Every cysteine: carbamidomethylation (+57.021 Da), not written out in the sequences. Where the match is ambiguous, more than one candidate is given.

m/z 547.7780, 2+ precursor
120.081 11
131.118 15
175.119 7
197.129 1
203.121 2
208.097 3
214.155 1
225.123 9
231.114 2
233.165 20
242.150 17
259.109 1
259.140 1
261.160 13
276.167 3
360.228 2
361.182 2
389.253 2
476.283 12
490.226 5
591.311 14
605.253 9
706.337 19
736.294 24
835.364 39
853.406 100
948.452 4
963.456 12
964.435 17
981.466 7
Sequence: LQFDDSLTR
P(correct): 99%
Mods: none
Chemical formula: C47H75N13O17
Monoisotopic mass: 1093.5404 Da
Precursor mass error: +1.0 ppm
Order taken from the database: none
Assigned peaks:
y7: 853.406
y6: 706.337
b2: 242.150
y8-NH3: 964.435
y5: 591.311
y4: 476.283
y8-H2O: 963.456
immonium F: 120.081
b2-NH3: 225.123
y8: 981.466
y1: 175.119
y2: 276.167
y3: 389.253
a2: 214.155
y2-NH3: 259.140

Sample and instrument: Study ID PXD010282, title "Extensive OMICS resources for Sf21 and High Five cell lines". The study's record names Spodoptera frugiperda and Trichoplusia ni. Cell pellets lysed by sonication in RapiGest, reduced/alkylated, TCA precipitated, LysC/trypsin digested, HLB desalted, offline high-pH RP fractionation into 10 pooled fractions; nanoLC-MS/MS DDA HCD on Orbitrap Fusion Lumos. Proteins were subjected to digestion with trypsin. These are deconvoluted peaks, so an ion of higher charge, the precursor included, can appear at its 1+ m/z.